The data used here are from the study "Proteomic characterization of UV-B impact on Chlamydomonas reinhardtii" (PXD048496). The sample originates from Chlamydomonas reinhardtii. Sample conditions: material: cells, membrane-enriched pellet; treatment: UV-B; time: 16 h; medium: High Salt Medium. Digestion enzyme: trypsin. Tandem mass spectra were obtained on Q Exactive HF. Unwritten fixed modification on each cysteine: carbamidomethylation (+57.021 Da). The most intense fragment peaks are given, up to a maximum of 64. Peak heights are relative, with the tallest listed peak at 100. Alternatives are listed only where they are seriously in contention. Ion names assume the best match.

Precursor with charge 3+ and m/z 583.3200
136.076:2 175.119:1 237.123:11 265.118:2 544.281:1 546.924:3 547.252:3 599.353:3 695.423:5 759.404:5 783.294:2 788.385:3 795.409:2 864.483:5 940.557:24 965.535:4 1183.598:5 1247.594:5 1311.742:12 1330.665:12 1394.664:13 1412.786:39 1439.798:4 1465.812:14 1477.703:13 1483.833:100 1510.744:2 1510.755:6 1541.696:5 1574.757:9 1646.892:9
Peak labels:
| m/z | ion |
|---|---|
| 175.119 | y1+ |
| 940.557 | y8+ |
| 599.353 | y10++ |
| 1311.742 | y11+ |
| 1412.786 | y12+ |
| 1483.833 | y13+ |
| 1646.892 | y14+ |
| 265.118 | b2+ |
| 1465.812 | y13-H2O+ |
| 237.123 | a2+ |
| 136.076 | imm Y |
Top candidate: TYATNTRPLQLLNSR 99%
Explained intensity: 67% | Bond coverage: 7 of 14 | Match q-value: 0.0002 | Species: Chlamydomonas reinhardtii | Precursor neutral mass: 1746.938 Da | Stretches of unproven order: T6-R7, P8-S14